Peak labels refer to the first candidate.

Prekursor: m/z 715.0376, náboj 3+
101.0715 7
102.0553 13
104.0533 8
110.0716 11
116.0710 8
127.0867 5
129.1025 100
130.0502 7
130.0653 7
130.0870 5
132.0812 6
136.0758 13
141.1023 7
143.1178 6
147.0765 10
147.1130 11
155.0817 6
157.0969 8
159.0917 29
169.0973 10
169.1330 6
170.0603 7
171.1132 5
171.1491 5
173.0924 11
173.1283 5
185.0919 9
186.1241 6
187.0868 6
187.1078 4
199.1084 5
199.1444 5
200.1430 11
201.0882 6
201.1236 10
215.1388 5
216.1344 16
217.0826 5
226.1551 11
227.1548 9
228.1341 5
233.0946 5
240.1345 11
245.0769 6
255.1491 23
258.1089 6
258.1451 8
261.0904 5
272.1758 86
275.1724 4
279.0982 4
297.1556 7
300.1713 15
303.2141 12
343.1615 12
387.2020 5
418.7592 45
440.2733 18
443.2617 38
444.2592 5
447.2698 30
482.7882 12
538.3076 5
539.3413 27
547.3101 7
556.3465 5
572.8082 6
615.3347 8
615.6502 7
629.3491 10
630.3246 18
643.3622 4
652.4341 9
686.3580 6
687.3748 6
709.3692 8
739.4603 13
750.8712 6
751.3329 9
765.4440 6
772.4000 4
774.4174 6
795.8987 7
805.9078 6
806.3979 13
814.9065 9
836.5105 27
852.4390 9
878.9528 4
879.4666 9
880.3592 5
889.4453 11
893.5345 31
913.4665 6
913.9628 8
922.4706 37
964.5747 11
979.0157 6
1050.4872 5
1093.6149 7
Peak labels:
* 147.11 = y1 +K
* 303.21 = y2 +R
* 440.27 = y3 +H
* 539.34 = y4 +V
* 739.46 = y6 +SI
* 836.51 = y7 +P
* 418.76 = y7(2+)
* 893.53 = y8 +G
* 447.27 = y8(2+)
* 964.57 = y9 +A
* 482.79 = y9(2+)
* 1093.61 = y10 +E
* 547.31 = y10(2+)
* 686.36 = y12(2+) +YD
* 750.87 = y13(2+) +E
* 814.91 = y14(2+) +Q
* 878.95 = y15(2+) +K
* 922.47 = y16(2+) +S
* 979.02 = y17(2+) +I
* 300.17 = b2 +WI
* 387.20 = b3 +S
* 643.36 = b5 +KQ
* 772.40 = b6 +E
* 1050.49 = b8 +YD
* 129.10 = y1-H2O
* 130.09 = y1-NH3
* 538.31 = y10-H2O(2+)
* 805.91 = y14-H2O(2+)
* 806.40 = y14-NH3(2+)
* 913.47 = y16-H2O(2+)
* 913.96 = y16-NH3(2+)
* 272.18 = a2
* 127.09 = GP-CO internal
* 155.08 = GP internal
* 157.10 = PS-CO internal
* 173.09 = EA-CO internal
* 173.13 = IS-CO internal
* 185.09 = PS internal
* 201.09 = EA internal
* 201.12 = IS internal
* 216.13 = SK internal
* 217.08 = DE-CO internal
* 245.08 = DE internal
* 258.11 = QE internal
* 279.10 = YD internal
* 101.07 = imm(Q)
* 102.06 = imm(E)
* 110.07 = imm(H)
* 136.08 = imm(Y)
* 159.09 = imm(W)
Call: WISKQEYDEAGPSIVHRK
Estimated probability: 99%
Monoisotopic mass: 2142.0858 Da; Explained intensity: 64%; Bond coverage: 15 of 17; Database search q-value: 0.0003; Precursor neutral mass: 2142.091 Da; Order not shown by the fragments: Y7-D8, S13-I14

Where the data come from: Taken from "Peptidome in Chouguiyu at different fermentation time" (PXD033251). The sample was sourced from Siniperca chuatsi. Sample conditions: material: fermented fish (Chouguiyu); treatment: spontaneous fermentation; time: 8 days fermentation; extract: peptide extract (0.01 M HCl, ethanol deproteinised). Peptides analyzed as is, no protease digest. Spectra were recorded on Q Exactive HF using HCD fragmentation.